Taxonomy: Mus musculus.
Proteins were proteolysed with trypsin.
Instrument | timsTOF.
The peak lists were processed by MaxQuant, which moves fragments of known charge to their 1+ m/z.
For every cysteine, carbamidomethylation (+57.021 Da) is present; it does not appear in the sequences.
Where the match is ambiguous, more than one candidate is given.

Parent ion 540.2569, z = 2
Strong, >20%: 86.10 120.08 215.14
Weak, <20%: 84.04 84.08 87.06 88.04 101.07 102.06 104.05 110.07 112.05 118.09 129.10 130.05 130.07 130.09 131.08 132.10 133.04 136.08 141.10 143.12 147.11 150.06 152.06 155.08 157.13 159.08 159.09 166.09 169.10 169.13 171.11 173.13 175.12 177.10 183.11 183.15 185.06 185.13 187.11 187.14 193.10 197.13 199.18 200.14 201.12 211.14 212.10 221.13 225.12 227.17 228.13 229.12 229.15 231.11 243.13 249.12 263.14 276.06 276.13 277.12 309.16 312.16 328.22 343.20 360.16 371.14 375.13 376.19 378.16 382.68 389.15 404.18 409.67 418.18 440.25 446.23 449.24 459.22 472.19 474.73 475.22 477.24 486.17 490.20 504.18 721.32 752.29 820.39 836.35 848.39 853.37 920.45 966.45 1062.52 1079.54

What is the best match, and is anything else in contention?
TFEVCDLPV
Chance of being right: 99%

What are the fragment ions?
84.04 imm E-H2O; 86.10 imm L/I; 88.04 imm D; 102.06 imm E; 118.09 y1+; 120.08 imm F; 133.04 imm C(cam); 183.15 int(LP-CO); 197.13 y2-H2O+; 201.12 int(EV-CO); 211.14 int(LP); 215.14 y2+; 221.13 a2+; 229.12 int(EV); 231.11 b2-H2O+; 249.12 b2+; 276.06 int(CD); 277.12 int(FE); 328.22 y3+; 360.16 b3-H2O+; 371.14 int(EVC-H2O); 375.13 int(VCD); 376.19 int(FEV); 378.16 b3+; 389.15 int(EVC); 449.24 a4+; 459.22 b4-H2O+; 477.24 b4+; 504.18 int(EVCD); 752.29 b6+

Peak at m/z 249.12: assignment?
At m/z 249.12: b2+, corresponding to the first 2 residues (TF), charge 1+.

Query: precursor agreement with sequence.
Computed m/z 540.2575, giving -1.2 ppm error.

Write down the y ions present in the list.
y1, y2 and y3.

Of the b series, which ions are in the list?
b2, b3, b4 and b6.